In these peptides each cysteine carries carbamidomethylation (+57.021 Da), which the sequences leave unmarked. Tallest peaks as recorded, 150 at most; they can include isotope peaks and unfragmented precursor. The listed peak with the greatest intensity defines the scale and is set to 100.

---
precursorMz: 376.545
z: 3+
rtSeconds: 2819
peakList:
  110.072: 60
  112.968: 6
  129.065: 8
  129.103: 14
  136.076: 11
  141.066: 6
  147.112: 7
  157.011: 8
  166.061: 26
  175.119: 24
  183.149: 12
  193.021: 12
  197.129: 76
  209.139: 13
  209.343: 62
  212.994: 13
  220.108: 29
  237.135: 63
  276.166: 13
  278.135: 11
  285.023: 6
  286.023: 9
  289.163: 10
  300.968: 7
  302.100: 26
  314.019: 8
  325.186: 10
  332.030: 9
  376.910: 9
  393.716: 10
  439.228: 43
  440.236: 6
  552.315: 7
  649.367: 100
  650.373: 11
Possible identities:
1. ELVHPIYTR (0.99)
Formula: C52H82N14O14
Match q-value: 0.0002
Protein: F17A17.37 protein (ATHA2-1, Q9SFB1)
Residues: 184-192
Residues whose order the peaks leave open: E1-V3
Assignments:
175.12 y1
276.17 y2
439.23 y3
552.32 y4
649.37 y5
325.19 y5(2+)
393.72 y6(2+)
110.07 imm(H)
136.08 imm(Y)
440.24 y3 iso1
650.37 y5 iso1

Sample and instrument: The material is from Arabidopsis thaliana. Sample details: strain: Columbia-0; genotype: wild type. The peptides come from proteins digested with trypsin. Precursors were fragmented using HCD; instrument: Q Exactive HF.